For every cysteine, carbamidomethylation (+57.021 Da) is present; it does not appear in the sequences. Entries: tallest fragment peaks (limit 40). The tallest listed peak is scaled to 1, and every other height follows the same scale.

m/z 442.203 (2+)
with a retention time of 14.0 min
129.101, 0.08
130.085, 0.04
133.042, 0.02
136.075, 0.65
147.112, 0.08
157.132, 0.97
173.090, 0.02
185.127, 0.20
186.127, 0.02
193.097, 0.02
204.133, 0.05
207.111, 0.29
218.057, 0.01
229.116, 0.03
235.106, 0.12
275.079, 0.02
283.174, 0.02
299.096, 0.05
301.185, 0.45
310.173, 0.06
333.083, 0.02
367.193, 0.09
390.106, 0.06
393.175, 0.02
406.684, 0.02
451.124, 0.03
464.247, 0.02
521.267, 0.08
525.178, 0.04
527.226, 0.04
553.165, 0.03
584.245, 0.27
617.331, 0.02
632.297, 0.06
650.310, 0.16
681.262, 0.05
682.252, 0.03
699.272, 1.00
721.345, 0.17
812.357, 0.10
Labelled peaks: y1-18 (129.101) | y1-17 (130.085) | imm(C(cam)) (133.042) | imm(Y) (136.075) | y1 (147.112) | a2 (157.132) | b2 (185.127) | int. GC (218.057) | int. LN(deam) (229.116) | int. GCG (275.079) | y2 (310.173) | int. N(deam)GC (333.083) | y3 (367.193) | int. N(deam)GCG (390.106) | y7^2 (406.684) | y4 (527.226) | y5 (584.245) | y6-17 (682.252) | y6 (699.272) | y7 (812.357)
Rank 1: ALN(deam)GCGYK
Estimated confidence: very strong, 99%
Theoretical neutral mass: 882.3906 Da
Matched intensity: 69%
Observed mass: 882.391 Da

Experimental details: The peptides come from proteins digested with trypsin. Setup: Orbitrap Exploris 480, HCD.